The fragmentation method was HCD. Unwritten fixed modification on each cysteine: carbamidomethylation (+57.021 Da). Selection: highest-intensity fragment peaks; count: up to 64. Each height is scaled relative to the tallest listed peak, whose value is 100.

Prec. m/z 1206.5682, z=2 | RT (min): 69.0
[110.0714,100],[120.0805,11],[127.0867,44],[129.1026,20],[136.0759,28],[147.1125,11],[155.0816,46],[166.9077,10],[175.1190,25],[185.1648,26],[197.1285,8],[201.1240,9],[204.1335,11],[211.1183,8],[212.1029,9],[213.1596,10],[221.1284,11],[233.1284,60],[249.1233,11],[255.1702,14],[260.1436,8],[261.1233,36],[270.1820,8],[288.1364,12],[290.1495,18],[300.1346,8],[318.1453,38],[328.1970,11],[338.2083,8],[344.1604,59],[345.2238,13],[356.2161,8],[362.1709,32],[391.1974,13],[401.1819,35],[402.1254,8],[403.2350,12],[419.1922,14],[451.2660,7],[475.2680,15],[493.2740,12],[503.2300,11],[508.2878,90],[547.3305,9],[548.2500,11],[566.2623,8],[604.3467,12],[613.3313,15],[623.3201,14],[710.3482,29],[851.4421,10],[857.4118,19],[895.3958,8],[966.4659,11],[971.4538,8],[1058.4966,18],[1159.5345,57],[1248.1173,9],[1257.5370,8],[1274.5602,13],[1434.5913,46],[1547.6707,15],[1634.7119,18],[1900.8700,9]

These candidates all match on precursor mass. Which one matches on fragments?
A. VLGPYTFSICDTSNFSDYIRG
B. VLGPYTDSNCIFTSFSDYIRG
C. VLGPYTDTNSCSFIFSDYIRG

VLGPYTFSICDTSNFSDYIRG, option A. Per candidate, the matched b and y ions number 14 for A, 7 for B and 7 for C.

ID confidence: 99%
Ions assigned: 120.0805 is imm(F), 136.0759 is imm(Y), 185.1648 is a2, 213.1596 is b2, 270.1820 is b3, 318.1453 is GPY internal, 328.1970 is y3-NH3, 344.1604 is PYT-H2O internal, 345.2238 is y3, 362.1709 is PYT internal, 419.1922 is GPYT internal, 508.2878 is y4, 613.3313 is b6-H2O, 623.3201 is y5, 710.3482 is y6, 857.4118 is y7, 971.4538 is y8, 1058.4966 is y9, 1159.5345 is y10, 1257.5370 is y11-NH3, 1274.5602 is y11, 1434.5913 is y12, 1547.6707 is y13, 1634.7119 is y14